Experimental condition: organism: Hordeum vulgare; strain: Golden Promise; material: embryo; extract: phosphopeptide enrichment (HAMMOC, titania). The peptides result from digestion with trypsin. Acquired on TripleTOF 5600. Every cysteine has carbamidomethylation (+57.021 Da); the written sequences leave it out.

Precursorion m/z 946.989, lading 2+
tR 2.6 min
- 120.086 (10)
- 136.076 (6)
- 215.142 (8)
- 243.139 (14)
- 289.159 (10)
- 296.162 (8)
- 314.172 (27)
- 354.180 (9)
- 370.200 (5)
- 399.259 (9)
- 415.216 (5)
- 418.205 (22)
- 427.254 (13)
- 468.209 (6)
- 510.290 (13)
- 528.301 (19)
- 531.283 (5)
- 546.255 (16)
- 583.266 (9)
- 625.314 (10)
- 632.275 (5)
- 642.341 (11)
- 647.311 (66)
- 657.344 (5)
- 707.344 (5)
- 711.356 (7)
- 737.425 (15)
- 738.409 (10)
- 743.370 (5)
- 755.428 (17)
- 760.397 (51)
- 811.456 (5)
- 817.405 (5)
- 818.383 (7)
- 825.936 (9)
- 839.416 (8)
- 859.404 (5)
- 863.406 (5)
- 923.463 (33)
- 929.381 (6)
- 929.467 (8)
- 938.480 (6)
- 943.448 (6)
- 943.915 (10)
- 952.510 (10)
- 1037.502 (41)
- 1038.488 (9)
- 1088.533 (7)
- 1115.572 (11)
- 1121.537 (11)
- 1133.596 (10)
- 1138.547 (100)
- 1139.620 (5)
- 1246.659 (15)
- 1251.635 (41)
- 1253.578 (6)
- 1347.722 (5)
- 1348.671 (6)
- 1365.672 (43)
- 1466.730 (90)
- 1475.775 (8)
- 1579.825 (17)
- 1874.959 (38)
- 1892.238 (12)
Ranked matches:
- ELAITNLTNYLTQENR, 0.99
PTMs: none | Chemical formula: C81H133N23O29 | Explained intensity: 78% | Bonds covered: 13 of 15 | Precursor neutral mass: 1891.963 Da
Ion assignments:
136.076 Y immonium
215.142 a2
289.159 y2
296.162 b3-18
314.172 b3
399.259 a4
418.205 y3
427.254 b4
510.290 b5-18
528.301 b5
546.255 y4
625.314 b6-17
642.341 b6
647.311 y5
737.425 b7-18
738.409 b7-17
743.370 y6-17
755.428 b7
760.397 y6
817.405 y14-17^2+
825.936 y14^2+
923.463 y7
938.480 prec-17^2+
952.510 b9-18
1037.502 y8
1115.572 b10-18
1121.537 y9-17
1133.596 b10
1138.547 y9
1246.659 b11
1251.635 y10
1347.722 b12
1348.671 y11-17
1365.672 y11
1466.730 y12
1475.775 b13
1579.825 y13